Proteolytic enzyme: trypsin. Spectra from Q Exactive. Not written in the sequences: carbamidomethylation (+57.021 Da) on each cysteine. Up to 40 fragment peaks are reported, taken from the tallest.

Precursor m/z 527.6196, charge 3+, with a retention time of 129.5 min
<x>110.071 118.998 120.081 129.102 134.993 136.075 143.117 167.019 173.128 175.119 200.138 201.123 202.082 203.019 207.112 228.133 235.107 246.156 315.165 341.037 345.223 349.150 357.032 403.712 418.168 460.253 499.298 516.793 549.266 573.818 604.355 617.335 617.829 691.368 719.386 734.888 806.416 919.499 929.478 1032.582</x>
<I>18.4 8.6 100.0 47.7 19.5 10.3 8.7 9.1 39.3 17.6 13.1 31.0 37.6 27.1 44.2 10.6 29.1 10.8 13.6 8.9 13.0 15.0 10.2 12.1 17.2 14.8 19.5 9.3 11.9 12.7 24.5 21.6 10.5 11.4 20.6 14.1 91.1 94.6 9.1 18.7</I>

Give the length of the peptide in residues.
Its length is 14 residues.

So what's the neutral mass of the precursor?
Evaluating 3 × (m/z − 1.00728) gives 1579.837 Da.

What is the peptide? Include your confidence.
ISFSNIISDMKVAR [firm, 99%]

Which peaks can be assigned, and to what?
imm. F 120.08 | a2 173.13 | y1 175.12 | int. NI-CO 200.14 | b2 201.12 | int. SN 202.08 | int. SF-CO 207.11 | int. NI 228.13 | int. SF 235.11 | y2 246.16 | int. SNI 315.17 | y3 345.22 | int. FSN 349.15 | y7 2+ 403.71 | y8 2+ 460.25 | y9 2+ 516.79 | b5 549.27 | y10 2+ 573.82 | y5 604.36 | y11 2+ 617.34 | y6 719.39 | y7 806.42 | y8 919.50 | y9 1032.58